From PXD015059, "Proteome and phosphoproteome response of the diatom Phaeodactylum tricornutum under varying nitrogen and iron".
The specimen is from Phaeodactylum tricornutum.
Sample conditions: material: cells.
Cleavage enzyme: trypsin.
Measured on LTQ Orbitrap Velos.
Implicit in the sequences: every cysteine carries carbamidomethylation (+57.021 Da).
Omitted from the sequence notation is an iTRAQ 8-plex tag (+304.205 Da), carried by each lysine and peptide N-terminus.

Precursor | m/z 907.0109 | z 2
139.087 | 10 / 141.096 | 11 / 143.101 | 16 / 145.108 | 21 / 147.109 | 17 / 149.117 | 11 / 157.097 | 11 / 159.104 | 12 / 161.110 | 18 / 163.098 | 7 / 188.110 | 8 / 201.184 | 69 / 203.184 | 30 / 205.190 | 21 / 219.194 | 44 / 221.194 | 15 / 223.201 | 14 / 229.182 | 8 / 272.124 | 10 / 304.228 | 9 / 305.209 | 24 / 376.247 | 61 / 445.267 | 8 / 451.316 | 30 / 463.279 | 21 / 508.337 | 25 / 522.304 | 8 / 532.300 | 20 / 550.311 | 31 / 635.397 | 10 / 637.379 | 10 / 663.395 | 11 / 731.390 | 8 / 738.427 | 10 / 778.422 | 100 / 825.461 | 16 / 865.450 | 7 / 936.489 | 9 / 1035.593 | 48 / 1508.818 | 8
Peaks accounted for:
  778.422 b5
  376.247 b1
  1035.593 y7
  550.311 b3
  451.316 y1
  508.337 y2
  305.209 whole tag
  463.279 b2
  532.300 b3-H2O
  825.461 y5
  663.395 b4
  635.397 a4
  738.427 y4
  637.379 y3
  445.267 b2-H2O
Top candidate: ASSIDPLSTEGK (0.99)
Precursor error: -1.0 ppm
Intensity explained: 51%
Cleavages seen: 10 of 11
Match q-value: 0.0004
Source protein: ABC transmembrane type-1 domain-containing protein (PTTT1_LOCUS41032, A0A8J9TAL0)
Residues: 169-180
Organism: Phaeodactylum tricornutum
Neutral mass: 1812.007 Da
Order taken from the database: P6-L7